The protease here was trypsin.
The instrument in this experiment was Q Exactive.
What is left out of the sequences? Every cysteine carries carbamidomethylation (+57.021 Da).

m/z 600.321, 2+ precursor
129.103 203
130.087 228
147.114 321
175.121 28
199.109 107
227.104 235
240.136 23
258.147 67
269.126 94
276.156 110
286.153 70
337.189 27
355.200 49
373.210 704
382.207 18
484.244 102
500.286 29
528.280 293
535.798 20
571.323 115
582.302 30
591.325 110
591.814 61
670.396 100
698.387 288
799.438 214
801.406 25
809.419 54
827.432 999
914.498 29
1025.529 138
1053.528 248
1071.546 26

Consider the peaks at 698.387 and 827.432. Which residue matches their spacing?
The spacing comes out at 129.045. That corresponds to glutamate (E), residue mass 129.043.

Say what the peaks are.
147.114 = y(1) +K, 276.156 = y(2) +E, 373.210 = y(3) +P, 801.406 = y(7), 914.498 = y(8) +I, 535.798 = y(9)^2+ +R, 286.153 = b(2) +ER, 528.280 = b(4) +IE, 698.387 = b(6) +AV, 827.432 = b(7) +E, 1053.528 = b(9) +PE, 129.103 = y(1)-H2O, 130.087 = y(1)-NH3, 258.147 = y(2)-H2O, 355.200 = y(3)-H2O, 484.244 = y(4)-H2O, 269.126 = b(2)-NH3, 382.207 = b(3)-NH3, 809.419 = b(7)-H2O, 500.286 = a(4), 670.396 = a(6), 799.438 = a(7), 1025.529 = a(9), 591.814 = prec-NH3^2+, 199.109 = EP-CO internal, 227.104 = EP internal

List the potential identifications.
#1 ERIEAVEPEK | 99%

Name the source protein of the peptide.
MLP-like protein 31 (MLP31, Q941R6), residues 88 to 97 (not unique: other genes encoding it, 5).

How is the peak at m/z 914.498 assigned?
m/z 914.498 is labelled y(8), which refers to the last 8 residues (IEAVEPEK), charge 1+.

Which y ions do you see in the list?
y1, y2, y3, y7, y8 and y9.

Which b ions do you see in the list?
b2, b4, b6, b7 and b9.